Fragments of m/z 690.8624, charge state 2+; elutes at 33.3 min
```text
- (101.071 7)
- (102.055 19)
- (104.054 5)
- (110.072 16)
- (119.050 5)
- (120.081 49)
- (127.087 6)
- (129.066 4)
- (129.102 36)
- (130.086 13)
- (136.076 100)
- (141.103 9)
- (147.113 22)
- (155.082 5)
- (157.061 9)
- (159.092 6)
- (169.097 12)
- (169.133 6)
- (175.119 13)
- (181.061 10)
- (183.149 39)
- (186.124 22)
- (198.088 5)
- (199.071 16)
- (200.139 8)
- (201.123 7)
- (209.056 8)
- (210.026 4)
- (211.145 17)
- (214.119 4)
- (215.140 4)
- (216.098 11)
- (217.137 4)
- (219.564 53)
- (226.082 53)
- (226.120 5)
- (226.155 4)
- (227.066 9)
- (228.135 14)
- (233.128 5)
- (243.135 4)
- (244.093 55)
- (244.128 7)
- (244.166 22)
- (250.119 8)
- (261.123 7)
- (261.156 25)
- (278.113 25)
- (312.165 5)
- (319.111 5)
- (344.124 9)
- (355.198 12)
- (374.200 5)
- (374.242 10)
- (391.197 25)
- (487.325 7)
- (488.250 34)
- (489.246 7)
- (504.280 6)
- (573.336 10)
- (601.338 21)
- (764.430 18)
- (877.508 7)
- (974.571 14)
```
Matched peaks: 147.113 y1, 261.156 y2, 374.242 y3, 487.325 y4, 764.430 y6, 877.508 y7, 974.571 y8, 244.093 b2, 129.102 y1-H2O, 130.086 y1-NH3, 244.128 y2-NH3, 226.082 b2-H2O, 227.066 b2-NH3, 102.055 a1, 216.098 a2, 391.197 IYN internal, 488.250 NYPI internal, 504.280 IYNI internal, 601.338 PIYNI internal, 136.076 immonium Y
Best match: ENYPIYNILNK
Confidence: very high
PTMs: none; Formula: C64H97N15O19; Calculated monoisotopic mass: 1379.7085 Da; Precursor error: +1.3 ppm; Matched intensity: 50%; Cleavages seen: 8 of 10; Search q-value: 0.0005; Protein's organism: Plasmodium falciparum; Measured neutral mass: 1379.710 Da; Residues whose order the peaks leave open: E1-N2, Y6-N7

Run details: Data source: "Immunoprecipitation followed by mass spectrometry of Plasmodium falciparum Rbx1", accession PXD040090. The sample was sourced from Plasmodium falciparum 3D7. Conditions of this sample: genotype: episomal PfRbx1-myc expression; treatment: Myc-Trap immunoprecipitation; extract: anti-Myc immunoprecipitate eluate. The sample was digested using trypsin. Instrument: Q Exactive HF (fragmentation by HCD).